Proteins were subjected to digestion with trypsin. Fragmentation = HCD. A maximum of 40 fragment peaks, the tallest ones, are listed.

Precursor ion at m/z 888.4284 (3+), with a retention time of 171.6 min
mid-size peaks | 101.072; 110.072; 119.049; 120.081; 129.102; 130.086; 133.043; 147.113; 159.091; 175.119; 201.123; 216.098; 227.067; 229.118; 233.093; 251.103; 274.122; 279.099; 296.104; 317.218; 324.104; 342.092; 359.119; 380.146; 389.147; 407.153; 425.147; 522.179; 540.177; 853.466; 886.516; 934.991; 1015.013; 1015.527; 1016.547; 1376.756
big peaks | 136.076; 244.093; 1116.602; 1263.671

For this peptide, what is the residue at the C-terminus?
K, that is, lysine.

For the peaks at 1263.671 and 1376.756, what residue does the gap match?
The observed gap, 113.085, agrees with the residue mass of leucine or isoleucine (L/I), 113.084.

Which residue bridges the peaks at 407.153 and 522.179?
Measured gap 115.026 versus residue mass 115.027: a match to aspartate (D).

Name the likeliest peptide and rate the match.
YDQDLC[Carbamidomethyl]YTDILFTEQERGVGIK - confident, 99%

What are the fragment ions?
101.072: imm Q | 120.081: imm F | 129.102: y1-H2O+ | 130.086: y1-NH3+ | 133.043: imm C(cam) | 136.076: imm Y | 147.113: y1+ | 201.123: internal DL-CO | 216.098: internal DQ-CO | 229.118: internal DL | 244.093: internal DQ | 251.103: a2+ | 274.122: internal LC[Carbamidomethyl] | 279.099: b2+ | 296.104: internal C[Carbamidomethyl]Y-CO | 317.218: y3+ | 324.104: internal C[Carbamidomethyl]Y | 359.119: internal DQD | 380.146: internal YTD | 389.147: b3-H2O+ | 407.153: b3+ | 425.147: internal C[Carbamidomethyl]YT | 522.179: b4+ | 540.177: internal C[Carbamidomethyl]YTD | 853.466: y15++ | 886.516: y8+ | 934.991: y16++ | 1015.013: y17++ | 1116.602: y10+ | 1263.671: y11+ | 1376.756: y12+

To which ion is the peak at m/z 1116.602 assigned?
For m/z 1116.602, the assignment is y10+: the last 10 residues (TEQERGVGIK), charge 1+.

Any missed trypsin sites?
1 skipped, after R17.

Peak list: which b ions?
b2, b3 and b4.

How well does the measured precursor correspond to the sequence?
We calculate m/z 888.4268, so the error is +1.8 ppm.